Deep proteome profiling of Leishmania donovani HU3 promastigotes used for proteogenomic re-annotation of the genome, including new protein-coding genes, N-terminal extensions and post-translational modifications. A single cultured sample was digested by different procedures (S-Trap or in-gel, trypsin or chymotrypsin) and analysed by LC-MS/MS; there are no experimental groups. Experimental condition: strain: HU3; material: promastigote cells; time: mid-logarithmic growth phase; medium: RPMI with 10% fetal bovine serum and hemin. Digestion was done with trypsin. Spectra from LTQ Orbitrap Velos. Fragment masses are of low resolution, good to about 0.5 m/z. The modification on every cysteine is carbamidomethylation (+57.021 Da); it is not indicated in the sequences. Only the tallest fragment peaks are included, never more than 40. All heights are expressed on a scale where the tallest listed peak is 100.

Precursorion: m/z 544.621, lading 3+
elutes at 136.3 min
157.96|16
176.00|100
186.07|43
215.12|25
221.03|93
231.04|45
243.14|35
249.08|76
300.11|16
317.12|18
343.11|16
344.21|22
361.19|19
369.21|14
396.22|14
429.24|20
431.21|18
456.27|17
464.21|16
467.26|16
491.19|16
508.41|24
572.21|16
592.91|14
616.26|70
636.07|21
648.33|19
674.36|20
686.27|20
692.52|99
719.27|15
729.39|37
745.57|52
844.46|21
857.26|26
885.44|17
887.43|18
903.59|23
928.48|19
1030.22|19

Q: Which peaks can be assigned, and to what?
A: 186.07 (y3++ +SHK) | 616.26 (y6 +ASS) | 729.39 (y7 +I) | 429.24 (y8++ +Q) | 928.48 (y9 +A) | 636.07 (y12++ +ENV) | 692.52 (y13++ +L) | 249.08 (b2 +FT) | 491.19 (b4 +LE) | 231.04 (b2-H2O) | 344.21 (b3-H2O) | 686.27 (b6-H2O) | 885.44 (b8-H2O) | 221.03 (a2)

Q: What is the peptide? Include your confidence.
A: FTLENVAQIASSSHK - 0.99

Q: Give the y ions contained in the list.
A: y3, y6, y7, y8, y9, y12 and y13.